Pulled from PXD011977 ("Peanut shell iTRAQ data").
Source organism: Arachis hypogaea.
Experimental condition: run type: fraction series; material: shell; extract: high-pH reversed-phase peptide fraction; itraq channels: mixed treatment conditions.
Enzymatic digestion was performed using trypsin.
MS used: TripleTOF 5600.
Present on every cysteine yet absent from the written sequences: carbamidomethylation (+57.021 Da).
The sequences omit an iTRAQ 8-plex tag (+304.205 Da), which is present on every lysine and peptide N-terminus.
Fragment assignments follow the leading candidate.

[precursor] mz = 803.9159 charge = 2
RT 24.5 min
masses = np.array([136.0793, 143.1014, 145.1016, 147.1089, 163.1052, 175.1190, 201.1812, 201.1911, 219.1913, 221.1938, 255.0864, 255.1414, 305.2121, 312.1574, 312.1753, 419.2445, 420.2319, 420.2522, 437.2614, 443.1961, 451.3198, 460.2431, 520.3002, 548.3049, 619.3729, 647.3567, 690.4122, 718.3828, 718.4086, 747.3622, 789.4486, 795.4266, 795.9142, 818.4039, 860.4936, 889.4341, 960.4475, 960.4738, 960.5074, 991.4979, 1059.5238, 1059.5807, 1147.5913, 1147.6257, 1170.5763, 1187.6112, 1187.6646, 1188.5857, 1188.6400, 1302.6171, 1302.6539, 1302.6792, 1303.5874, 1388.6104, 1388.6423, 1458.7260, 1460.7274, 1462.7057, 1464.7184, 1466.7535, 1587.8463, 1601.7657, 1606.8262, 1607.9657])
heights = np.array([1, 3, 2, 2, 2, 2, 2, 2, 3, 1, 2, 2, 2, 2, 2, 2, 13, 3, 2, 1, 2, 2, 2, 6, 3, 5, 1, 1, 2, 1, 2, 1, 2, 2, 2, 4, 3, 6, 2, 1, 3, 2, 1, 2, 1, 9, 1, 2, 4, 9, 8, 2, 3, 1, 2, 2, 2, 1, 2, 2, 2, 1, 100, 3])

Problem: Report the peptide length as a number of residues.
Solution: 13 residues.

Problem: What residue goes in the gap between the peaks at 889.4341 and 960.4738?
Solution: For a gap of 71.0397, the match is alanine (A), with residue mass 71.0371.

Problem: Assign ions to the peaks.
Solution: 175.1190: y1 +R, 747.3622: y7, 818.4039: y8 +A, 889.4341: y9 +A, 960.4738: y10 +A, 1059.5238: y11 +V, 1187.6112: y12 +Q, 420.2319: b1 +D, 548.3049: b2 +Q, 647.3567: b3 +V, 718.4086: b4 +A, 789.4486: b5 +A, 860.4936: b6 +A, 1147.5913: b9 +MGV, 255.1414: y2-NH3, 1170.5763: y12-NH3, 520.3002: a2, 619.3729: a3, 690.4122: a4, 1606.8262: prec, 305.2121: cleaved tag

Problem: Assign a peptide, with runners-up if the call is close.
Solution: DQVAAAMGVMGPR (prob. 99%)

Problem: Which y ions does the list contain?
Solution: y1, y7, y8, y9, y10, y11 and y12.

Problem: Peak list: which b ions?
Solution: b1, b2, b3, b4, b5, b6 and b9.